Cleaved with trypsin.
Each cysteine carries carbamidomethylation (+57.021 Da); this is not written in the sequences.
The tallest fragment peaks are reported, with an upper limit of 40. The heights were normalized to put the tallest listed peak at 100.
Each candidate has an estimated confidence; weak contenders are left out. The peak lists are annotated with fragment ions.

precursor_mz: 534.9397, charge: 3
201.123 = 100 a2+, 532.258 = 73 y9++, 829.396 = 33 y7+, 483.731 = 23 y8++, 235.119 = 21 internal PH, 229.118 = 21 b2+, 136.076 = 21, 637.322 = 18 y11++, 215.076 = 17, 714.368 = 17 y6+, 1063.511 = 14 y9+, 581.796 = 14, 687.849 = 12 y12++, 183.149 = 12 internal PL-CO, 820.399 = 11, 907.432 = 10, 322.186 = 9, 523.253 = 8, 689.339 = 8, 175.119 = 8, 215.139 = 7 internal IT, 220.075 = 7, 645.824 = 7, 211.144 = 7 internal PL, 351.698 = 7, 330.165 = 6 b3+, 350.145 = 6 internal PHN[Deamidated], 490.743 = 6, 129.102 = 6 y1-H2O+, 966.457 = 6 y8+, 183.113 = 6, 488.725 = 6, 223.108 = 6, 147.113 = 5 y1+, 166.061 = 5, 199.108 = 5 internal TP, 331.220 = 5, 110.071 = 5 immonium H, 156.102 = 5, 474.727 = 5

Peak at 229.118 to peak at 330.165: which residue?
The observed gap, 101.047, agrees with the residue mass of threonine (T), 101.048.

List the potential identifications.
DITPLPHN[Deamidated]GCRPPK
P(correct): 99%
Competing matches: n/a

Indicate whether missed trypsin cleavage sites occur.
Missed cleavages: none.

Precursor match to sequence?
The expected m/z is 534.9401, making the error -0.7 ppm.